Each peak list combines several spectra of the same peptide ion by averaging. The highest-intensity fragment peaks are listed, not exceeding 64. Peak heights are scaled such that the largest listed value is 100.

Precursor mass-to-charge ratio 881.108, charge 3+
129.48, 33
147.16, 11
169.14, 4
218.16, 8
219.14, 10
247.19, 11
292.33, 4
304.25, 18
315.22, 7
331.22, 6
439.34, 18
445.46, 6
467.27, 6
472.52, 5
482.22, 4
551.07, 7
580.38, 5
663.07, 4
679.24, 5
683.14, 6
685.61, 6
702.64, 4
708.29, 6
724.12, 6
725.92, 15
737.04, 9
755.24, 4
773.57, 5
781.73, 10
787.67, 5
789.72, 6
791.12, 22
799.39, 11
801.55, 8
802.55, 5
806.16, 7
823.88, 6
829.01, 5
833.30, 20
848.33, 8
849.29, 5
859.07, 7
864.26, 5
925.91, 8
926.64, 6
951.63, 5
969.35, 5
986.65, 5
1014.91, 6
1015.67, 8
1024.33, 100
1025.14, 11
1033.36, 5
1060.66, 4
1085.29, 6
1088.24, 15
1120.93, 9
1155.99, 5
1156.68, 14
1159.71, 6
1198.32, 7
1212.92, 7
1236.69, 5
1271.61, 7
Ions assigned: 147.16 = y1 +K | 218.16 = y2 +A | 331.22 = y3 +L | 1159.71 = y11 | 580.38 = y11²⁺ | 781.73 = y15²⁺ | 925.91 = y18²⁺ +SSD | 1024.33 = y20²⁺ +PV | 1088.24 = y21²⁺ +K | 725.92 = y21³⁺ | 1198.32 = y23²⁺ +GY | 799.39 = y23³⁺ | 1271.61 = y24²⁺ +F | 848.33 = y24³⁺ | 247.19 = b2 +VF | 304.25 = b3 +G | 467.27 = b4 +Y | 1085.29 = b20²⁺ | 1120.93 = b21²⁺ +A | 1155.99 = b22²⁺ +A | 773.57 = b7-H2O | 219.14 = a2 | 439.34 = a4
Match: VFGYKPVSSDTSVDTDRENAAALAK
Est. probability: 0.99
Runners-up: n/a
PTMs: none
Matched intensity: 50%
Bond coverage: 13 of 24

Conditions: Organism: Zea mays. How were the ions fragmented? By HCD. Fragment m/z values are accurate only to about 0.5.